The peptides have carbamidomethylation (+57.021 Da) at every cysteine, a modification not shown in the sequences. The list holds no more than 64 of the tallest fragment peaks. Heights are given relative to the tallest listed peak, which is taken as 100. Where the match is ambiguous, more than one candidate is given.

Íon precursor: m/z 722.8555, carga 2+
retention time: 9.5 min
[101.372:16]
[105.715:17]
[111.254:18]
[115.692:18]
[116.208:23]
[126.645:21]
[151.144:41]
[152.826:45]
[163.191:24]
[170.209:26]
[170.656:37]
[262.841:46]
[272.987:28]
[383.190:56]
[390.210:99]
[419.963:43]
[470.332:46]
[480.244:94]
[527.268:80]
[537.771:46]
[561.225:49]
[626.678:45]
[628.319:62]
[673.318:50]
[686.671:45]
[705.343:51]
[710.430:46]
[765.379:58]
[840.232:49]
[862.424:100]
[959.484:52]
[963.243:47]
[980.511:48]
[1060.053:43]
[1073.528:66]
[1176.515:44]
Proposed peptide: VGNTGGPPHTHGASR (near certain, 99%)
Modifications: none | Formula: C59H93N23O20 | Observed mass: 1443.696 Da | Order not shown by the fragments: G2-T4, G12-R15
Peak labels: 390.210: y4; 527.268: y5; 628.319: y6; 765.379: y7; 383.190: y7 2+; 862.424: y8; 959.484: y9; 480.244: y9 2+; 1073.528: y11; 673.318: y14 2+

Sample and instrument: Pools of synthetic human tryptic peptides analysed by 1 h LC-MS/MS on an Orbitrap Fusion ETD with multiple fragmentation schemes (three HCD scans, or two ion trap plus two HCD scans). Fragment ions were generated by HCD. Material: synthetic peptides.